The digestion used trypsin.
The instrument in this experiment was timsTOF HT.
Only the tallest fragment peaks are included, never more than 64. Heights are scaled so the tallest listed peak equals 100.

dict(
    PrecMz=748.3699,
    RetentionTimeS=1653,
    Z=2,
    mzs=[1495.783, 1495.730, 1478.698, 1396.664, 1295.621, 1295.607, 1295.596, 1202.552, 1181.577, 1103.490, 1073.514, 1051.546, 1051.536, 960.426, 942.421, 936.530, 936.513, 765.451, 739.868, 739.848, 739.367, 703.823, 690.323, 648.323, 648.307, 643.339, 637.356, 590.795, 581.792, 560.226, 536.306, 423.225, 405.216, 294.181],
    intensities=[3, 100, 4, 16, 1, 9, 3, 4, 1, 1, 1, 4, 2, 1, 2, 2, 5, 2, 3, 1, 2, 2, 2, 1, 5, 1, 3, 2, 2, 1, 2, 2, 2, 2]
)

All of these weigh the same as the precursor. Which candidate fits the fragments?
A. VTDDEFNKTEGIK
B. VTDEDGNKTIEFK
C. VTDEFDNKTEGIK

B. Matched b and y ions by option: 6 for A, 15 for B and 5 for C.

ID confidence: secure
Peak annotations: 294.181 [y2], 423.225 [y3], 536.306 [y4], 637.356 [y5], 765.451 [y6], 936.513 [y8], 1051.546 [y9], 590.795 [y10 2+], 1295.607 [y11], 648.307 [y11 2+], 1396.664 [y12], 560.226 [b5], 960.426 [b9], 1073.514 [b10], 1202.552 [b11], 405.216 [y3-H2O], 581.792 [y10-H2O 2+], 690.323 [y12-NH3 2+], 942.421 [b9-H2O], 739.367 [precursor-H2O 2+], 739.848 [precursor-NH3 2+], 1495.730 [precursor], 739.868 [precursor-H2O 2+ isotope]